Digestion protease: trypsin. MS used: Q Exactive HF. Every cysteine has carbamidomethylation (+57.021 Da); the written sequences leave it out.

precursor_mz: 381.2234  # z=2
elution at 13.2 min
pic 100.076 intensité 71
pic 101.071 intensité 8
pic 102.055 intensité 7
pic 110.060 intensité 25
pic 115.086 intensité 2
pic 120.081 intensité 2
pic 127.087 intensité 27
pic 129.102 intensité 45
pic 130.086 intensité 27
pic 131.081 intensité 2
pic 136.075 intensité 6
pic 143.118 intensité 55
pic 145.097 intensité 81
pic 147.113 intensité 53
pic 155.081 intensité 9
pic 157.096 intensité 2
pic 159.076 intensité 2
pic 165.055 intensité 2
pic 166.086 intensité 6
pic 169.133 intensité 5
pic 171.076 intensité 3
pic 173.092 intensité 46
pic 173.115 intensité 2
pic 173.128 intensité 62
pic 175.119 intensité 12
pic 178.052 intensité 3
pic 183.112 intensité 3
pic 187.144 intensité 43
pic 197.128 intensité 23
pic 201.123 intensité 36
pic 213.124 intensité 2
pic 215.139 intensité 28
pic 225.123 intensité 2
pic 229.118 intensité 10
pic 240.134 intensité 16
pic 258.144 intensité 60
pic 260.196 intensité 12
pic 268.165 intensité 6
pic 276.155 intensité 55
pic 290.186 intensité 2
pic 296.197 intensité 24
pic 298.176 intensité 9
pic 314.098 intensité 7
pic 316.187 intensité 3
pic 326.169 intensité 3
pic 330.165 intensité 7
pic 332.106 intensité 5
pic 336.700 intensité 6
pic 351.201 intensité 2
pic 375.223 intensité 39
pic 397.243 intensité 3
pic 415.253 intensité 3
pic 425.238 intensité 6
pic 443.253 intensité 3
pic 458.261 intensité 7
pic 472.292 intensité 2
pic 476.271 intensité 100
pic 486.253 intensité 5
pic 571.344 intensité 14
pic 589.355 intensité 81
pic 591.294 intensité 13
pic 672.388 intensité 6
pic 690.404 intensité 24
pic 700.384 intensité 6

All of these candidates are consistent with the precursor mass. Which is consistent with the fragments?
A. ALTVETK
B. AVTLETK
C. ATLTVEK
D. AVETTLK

Answer: C (ATLTVEK). Matched ions (b and y): 3 for A, 2 for B, 7 for C and 3 for D.

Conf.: 99%
Interpreted peaks: 102.06 [immonium E], 129.10 [y1-H2O], 130.09 [y1-NH3], 145.10 [a2], 147.11 [y1], 155.08 [b2-H2O], 173.09 [b2], 173.13 [TV-CO internal], 183.11 [TV-H2O internal], 187.14 [TL-CO internal], 197.13 [TL-H2O internal], 201.12 [TV internal], 215.14 [TL internal], 229.12 [VE internal], 258.14 [y2-H2O], 268.17 [b3-H2O], 276.16 [y2], 298.18 [TLT-H2O internal], 316.19 [TLT internal], 330.17 [TVE internal], 336.70 [y6-H2O++], 375.22 [y3], 415.25 [TLTV internal], 443.25 [LTVE internal], 458.26 [y4-H2O], 476.27 [y4], 571.34 [y5-H2O], 589.36 [y5], 672.39 [y6-H2O], 690.40 [y6]